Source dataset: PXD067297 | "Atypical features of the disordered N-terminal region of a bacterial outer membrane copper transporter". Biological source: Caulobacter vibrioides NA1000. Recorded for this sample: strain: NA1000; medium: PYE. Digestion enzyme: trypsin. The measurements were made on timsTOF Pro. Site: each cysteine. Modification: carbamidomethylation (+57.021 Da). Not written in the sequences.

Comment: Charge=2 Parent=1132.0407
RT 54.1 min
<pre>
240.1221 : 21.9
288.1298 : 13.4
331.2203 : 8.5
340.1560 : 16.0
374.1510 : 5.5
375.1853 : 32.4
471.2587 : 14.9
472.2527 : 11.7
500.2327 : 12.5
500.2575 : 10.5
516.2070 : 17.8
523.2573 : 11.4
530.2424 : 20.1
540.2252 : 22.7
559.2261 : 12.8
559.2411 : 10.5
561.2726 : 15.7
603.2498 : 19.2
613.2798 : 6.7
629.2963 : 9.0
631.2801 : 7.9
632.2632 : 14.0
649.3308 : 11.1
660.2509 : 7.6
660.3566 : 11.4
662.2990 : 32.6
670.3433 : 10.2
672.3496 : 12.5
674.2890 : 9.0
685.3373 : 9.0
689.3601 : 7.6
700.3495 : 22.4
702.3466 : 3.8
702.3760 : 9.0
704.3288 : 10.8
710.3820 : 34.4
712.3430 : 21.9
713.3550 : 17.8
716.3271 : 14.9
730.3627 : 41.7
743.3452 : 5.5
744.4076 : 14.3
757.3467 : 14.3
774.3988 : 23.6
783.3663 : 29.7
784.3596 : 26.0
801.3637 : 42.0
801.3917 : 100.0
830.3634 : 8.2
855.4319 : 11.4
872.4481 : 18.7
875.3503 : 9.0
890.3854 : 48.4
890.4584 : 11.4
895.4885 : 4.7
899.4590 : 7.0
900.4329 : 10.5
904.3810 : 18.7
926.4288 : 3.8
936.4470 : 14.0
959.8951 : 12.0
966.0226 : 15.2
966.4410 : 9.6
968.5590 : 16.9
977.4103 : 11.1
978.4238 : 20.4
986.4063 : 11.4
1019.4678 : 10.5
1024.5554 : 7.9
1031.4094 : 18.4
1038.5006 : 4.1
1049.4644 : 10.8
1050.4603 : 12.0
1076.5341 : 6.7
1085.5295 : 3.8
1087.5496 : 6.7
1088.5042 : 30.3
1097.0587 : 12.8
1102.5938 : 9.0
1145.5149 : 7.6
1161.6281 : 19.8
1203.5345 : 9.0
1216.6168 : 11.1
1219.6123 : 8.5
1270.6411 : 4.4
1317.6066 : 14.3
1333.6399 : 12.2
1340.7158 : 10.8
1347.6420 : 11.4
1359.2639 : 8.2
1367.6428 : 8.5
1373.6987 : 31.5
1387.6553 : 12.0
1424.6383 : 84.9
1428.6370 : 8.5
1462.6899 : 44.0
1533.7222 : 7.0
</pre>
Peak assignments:
375.1853	y3+ +LNE
662.2990	y6+ +TDA
890.3854	y8+ +PM
977.4103	y9+ +S
1462.6899	y14+
1533.7222	y15+ +A
471.2587	b5+
631.2801	b6+ +C
730.3627	b7+ +V
801.3917	b8+ +A
1373.6987	b14+
1347.6420	y13-H2O+
613.2798	b6-H2O+
712.3430	b7-H2O+
783.3663	b8-H2O+
784.3596	b8-NH3+
1085.5295	b11-NH3+
374.1510	int. VNC
629.2963	int. PMTDAL
Proposed peptides:
* GVTVNCVAPGFIASPMTDALNE (confidence 0.90)
PTMs: only the fixed ones; Formula: C97H155N25O33S2; Monoisotopic mass: 2262.0661 Da; Precursor mass error: +0.3 ppm; Explained intensity: 31%; Taxon: Caulobacter vibrioides; Measured neutral mass: 2262.067 Da; Specificity: one end was not made by the enzyme; Order not fixed by the main ion series: G1-N5, P9-A13, P15-M16, T17-A19, L20-E22